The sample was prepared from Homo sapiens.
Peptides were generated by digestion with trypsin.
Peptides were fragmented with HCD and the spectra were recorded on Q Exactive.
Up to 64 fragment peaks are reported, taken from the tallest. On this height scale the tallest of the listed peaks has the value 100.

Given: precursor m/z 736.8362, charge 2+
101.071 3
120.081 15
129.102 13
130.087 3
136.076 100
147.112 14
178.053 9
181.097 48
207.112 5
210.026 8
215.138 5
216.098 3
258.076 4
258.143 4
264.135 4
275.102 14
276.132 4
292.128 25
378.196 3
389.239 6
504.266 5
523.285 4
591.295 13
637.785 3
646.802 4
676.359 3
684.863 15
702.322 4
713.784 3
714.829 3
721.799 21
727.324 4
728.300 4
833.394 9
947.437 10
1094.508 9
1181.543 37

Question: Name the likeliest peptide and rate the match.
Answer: YQSFNNQSDLEK, 0.99

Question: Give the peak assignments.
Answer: 101.071: immonium Q, 120.081: immonium F, 129.102: y1-H2O+, 130.087: y1-NH3+, 136.076: immonium Y, 147.112: y1+, 216.098: internal QS, 258.143: y2-H2O+, 264.135: a2+, 275.102: b2-NH3+, 292.128: b2+, 389.239: y3+, 504.266: y4+, 591.295: y5+, 702.322: y6-NH3+, 833.394: y7+, 947.437: y8+, 1094.508: y9+, 1181.543: y10+